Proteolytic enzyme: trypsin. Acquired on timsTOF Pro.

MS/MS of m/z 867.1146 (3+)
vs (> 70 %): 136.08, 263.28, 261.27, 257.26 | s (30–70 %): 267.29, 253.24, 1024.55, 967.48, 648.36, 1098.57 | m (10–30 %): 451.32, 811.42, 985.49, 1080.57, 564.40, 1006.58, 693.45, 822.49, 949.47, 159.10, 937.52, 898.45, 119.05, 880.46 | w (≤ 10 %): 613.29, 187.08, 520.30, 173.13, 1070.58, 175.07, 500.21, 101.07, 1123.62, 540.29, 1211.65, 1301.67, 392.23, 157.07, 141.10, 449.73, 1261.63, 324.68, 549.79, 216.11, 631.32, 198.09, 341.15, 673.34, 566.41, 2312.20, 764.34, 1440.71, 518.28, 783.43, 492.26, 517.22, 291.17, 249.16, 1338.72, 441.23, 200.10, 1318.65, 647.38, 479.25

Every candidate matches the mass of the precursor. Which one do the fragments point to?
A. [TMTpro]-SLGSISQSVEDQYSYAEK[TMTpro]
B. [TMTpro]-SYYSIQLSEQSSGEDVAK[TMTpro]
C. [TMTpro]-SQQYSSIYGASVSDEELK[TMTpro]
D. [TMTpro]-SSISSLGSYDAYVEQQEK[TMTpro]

(C)
b and y ions matched to peaks: 1 for A, 2 for B, 16 for C and 2 for D.

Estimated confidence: 0.99
Fragment assignments:
451.32  y1 +K[TMTpro]
564.40  y2 +L
693.45  y3 +E
822.49  y4 +E
937.52  y5 +D
1024.55  y6 +S
1123.62  y7 +V
1338.72  y10 +GAS
520.30  b2 +[TMTpro]-SQ
648.36  b3 +Q
811.42  b4 +Y
898.45  b5 +S
985.49  b6 +S
1098.57  b7 +I
1261.63  b8 +Y
1318.65  b9 +G
880.46  b5-H2O
967.48  b6-H2O
1080.57  b7-H2O
783.43  a4
1070.58  a7
175.07  internal SS
136.08  Y immonium